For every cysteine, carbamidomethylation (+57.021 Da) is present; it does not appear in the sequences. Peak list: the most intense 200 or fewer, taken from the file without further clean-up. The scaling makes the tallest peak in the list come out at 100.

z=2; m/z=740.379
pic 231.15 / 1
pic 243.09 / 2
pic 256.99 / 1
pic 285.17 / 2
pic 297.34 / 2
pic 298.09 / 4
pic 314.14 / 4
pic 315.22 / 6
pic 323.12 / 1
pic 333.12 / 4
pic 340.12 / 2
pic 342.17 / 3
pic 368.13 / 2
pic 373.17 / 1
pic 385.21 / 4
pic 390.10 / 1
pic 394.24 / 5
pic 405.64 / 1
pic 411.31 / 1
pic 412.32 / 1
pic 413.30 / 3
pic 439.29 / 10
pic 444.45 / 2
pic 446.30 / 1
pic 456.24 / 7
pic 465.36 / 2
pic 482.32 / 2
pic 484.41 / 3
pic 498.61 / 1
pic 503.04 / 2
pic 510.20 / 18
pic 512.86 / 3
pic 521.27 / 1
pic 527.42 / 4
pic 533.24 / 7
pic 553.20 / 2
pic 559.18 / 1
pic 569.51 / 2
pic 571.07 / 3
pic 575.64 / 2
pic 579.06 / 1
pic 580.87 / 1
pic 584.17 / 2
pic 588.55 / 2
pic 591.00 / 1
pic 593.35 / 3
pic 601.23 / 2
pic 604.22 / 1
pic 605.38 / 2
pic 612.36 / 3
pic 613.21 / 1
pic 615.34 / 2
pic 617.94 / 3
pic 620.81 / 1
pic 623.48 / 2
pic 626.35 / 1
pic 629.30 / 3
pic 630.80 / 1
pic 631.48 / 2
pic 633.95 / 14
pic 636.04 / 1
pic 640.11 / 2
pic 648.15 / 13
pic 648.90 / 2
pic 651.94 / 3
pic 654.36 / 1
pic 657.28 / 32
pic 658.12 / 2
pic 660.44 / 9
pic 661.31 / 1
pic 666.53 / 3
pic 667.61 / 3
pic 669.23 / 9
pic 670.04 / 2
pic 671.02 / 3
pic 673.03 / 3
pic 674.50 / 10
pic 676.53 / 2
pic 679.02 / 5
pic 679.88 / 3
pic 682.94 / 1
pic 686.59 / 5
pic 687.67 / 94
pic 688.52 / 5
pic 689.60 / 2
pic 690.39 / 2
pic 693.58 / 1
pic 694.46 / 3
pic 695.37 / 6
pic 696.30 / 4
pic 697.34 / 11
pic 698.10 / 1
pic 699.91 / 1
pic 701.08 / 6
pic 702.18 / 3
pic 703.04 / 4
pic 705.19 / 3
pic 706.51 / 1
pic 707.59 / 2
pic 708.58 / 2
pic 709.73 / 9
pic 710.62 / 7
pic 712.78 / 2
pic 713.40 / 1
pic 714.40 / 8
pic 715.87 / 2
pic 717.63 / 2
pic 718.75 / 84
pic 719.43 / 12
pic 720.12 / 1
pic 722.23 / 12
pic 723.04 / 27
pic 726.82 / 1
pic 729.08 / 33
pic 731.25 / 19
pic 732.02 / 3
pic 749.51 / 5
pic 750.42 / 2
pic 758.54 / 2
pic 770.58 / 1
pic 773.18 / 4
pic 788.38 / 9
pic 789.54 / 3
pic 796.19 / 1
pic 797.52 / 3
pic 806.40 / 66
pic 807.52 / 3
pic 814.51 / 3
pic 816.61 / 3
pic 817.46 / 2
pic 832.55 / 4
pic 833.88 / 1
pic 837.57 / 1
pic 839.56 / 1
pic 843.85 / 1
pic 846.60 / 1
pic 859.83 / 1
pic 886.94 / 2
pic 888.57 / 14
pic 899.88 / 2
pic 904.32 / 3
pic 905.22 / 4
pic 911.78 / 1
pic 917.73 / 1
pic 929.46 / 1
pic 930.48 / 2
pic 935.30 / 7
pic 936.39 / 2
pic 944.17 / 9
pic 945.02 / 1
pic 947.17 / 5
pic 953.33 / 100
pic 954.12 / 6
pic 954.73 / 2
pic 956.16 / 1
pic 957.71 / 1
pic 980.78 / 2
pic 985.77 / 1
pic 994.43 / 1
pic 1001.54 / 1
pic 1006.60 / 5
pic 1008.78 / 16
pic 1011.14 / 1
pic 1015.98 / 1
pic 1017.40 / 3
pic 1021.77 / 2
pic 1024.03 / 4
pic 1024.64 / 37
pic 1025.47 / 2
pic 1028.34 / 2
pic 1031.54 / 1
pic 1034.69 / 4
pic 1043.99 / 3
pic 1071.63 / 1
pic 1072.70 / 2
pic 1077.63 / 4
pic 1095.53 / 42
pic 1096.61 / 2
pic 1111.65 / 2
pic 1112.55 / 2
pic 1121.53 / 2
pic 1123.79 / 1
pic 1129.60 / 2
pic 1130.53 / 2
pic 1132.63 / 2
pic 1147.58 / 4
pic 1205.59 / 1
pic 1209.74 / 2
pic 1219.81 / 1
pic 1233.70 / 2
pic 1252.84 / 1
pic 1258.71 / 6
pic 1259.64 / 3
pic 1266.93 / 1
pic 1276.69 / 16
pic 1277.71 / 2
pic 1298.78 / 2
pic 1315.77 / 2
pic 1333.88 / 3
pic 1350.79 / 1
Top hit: none found

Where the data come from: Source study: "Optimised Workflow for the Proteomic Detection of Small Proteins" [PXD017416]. Sample species: Bacillus subtilis subsp. subtilis str. 168. Sample details: strain: 168 trp+; material: cells; extract: Lys-C digest; method: LTQ Orbitrap Elite, CID. The method of fragmentation was CID. The fragment scans are low resolution (about ±0.5 m/z).